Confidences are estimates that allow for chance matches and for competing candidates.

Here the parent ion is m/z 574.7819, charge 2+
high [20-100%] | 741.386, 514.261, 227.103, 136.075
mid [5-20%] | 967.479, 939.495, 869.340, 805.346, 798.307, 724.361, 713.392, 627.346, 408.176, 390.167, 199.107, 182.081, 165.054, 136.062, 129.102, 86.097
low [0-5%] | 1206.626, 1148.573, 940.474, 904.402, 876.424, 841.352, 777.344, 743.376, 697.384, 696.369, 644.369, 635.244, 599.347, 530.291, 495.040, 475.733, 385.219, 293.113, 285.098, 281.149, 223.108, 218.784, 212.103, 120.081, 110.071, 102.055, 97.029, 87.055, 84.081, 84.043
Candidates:
* RVEEINPEY 0.99
Modifications: none | Monoisotopic mass: 1147.5510 Da | Source protein: Exosome RNA helicase MTR4 (MTREX, P42285) | Neutral mass: 1147.549 Da | Order not fixed by the main ion series: R1-E3, P7-E8
Fragment assignments: {"84.04": "immonium E-H2O", "86.10": "immonium L/I", "87.06": "immonium N", "102.06": "immonium E", "136.08": "immonium Y", "182.08": "y1", "199.11": "int. PE-CO", "212.10": "int. NP", "227.10": "int. PE", "293.11": "y2-H2O", "385.22": "b3", "390.17": "y3-H2O", "408.18": "y3", "475.73": "b8-NH3^2", "514.26": "b4", "599.35": "a5", "627.35": "b5", "713.39": "a6", "724.36": "b6-NH3", "741.39": "b6", "967.48": "b8"}

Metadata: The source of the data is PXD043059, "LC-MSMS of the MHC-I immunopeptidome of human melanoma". Biological source: Homo sapiens. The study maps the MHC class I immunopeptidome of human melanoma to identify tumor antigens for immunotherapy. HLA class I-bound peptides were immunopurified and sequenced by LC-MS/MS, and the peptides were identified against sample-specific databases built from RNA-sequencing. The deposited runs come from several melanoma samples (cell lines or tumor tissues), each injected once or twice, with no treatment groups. Experimental condition: extract: MHC class I immunoprecipitated peptides. The peptides under study were measured in the absence of a protease digestion step. Run on orbitrap.